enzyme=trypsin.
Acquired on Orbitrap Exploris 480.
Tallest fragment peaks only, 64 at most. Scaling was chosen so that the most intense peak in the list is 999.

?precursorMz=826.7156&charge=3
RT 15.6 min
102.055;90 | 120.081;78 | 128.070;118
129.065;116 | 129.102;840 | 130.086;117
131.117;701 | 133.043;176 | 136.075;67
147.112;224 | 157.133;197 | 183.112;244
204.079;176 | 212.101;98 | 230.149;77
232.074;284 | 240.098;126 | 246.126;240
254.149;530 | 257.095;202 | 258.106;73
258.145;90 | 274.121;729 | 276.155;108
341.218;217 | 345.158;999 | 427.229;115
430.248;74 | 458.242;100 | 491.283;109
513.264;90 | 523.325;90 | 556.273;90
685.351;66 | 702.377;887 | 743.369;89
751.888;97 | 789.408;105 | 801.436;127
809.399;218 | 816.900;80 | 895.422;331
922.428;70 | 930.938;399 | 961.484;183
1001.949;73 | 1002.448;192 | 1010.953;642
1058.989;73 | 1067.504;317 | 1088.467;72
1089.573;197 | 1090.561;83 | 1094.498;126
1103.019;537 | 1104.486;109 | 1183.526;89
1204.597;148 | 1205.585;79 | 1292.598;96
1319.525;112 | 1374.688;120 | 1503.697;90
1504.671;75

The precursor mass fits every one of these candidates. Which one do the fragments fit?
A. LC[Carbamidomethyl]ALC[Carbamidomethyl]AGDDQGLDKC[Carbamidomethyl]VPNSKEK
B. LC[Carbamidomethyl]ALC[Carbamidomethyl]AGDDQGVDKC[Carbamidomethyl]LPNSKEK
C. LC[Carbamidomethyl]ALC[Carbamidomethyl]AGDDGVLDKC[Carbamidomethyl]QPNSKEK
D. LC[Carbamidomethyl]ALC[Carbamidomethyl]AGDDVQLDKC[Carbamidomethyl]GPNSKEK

Option: A; peptide: LC[Carbamidomethyl]ALC[Carbamidomethyl]AGDDQGLDKC[Carbamidomethyl]VPNSKEK.

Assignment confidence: 99%
Marked peaks:
mz,ion
147.112,y(1)
276.155,y(2)
491.283,y(4)
702.377,y(6)
801.436,y(7)
961.484,y(8)
1089.573,y(9)
1204.597,y(10)
1374.688,y(12)
751.888,y(13)^2+
809.399,y(14)^2+
895.422,y(16)^2+
930.938,y(17)^2+
1010.953,y(18)^2+
1067.504,y(19)^2+
1103.019,y(20)^2+
274.121,b(2)
345.158,b(3)
458.242,b(4)
129.102,y(1)-H2O
130.086,y(1)-NH3
258.145,y(2)-H2O
685.351,y(6)-NH3
743.369,y(13)-NH3^2+
922.428,y(17)-NH3^2+
1001.949,y(18)-H2O^2+
1002.448,y(18)-NH3^2+
1058.989,y(19)-NH3^2+
1094.498,y(20)-NH3^2+
246.126,a(2)
430.248,a(4)
129.065,internal AG
204.079,internal C[Carbamidomethyl]A-CO
212.101,internal PN
232.074,internal C[Carbamidomethyl]A
427.229,internal PNSK
556.273,internal PNSKE
102.055,immonium E
133.043,immonium C(cam)